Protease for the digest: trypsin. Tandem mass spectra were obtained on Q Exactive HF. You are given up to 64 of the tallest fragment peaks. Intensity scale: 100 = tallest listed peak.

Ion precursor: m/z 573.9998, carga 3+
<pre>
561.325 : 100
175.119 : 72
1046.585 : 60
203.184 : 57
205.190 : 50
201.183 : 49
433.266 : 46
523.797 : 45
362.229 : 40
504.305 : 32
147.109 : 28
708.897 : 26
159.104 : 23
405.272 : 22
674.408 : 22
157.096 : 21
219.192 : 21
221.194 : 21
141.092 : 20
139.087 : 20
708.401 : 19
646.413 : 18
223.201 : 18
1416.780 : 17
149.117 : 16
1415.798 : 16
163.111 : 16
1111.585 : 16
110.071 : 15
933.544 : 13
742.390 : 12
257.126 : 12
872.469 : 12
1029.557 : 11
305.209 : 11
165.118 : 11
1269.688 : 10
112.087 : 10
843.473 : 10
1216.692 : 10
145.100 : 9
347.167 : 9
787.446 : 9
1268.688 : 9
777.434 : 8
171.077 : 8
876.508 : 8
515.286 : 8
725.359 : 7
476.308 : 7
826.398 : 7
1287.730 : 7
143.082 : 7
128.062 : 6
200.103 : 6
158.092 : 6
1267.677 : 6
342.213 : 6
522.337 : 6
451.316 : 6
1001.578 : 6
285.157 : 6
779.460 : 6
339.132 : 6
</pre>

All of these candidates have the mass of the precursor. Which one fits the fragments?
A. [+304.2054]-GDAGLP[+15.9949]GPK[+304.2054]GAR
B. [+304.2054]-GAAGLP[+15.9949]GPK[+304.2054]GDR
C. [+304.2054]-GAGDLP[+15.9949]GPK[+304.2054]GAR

Option B, [+304.2054]-GAAGLP[+15.9949]GPK[+304.2054]GDR. For the b and y ions, the match counts are 2 for A, 14 for B and 4 for C.

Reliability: 0.90
Peak identities: 561.325 [b4], 175.119 [y1], 1046.585 [y7], 433.266 [b2], 523.797 [y7^2], 362.229 [b1], 504.305 [b3], 405.272 [a2], 674.408 [b5], 646.413 [a5], 933.544 [y6], 872.469 [int. P[+15.9949]GPK[+304.2054]GD], 1029.557 [y7-NH3], 305.209 [tag ion], 112.087 [immonium R-NH3], 1216.692 [y9], 347.167 [y3], 787.446 [b6], 171.077 [int. P[+15.9949]G], 876.508 [y5], 515.286 [y7-NH3^2], 476.308 [a3], 1287.730 [y10], 143.082 [int. AA], 200.103 [int. AAG], 158.092 [y1-NH3], 779.460 [y4]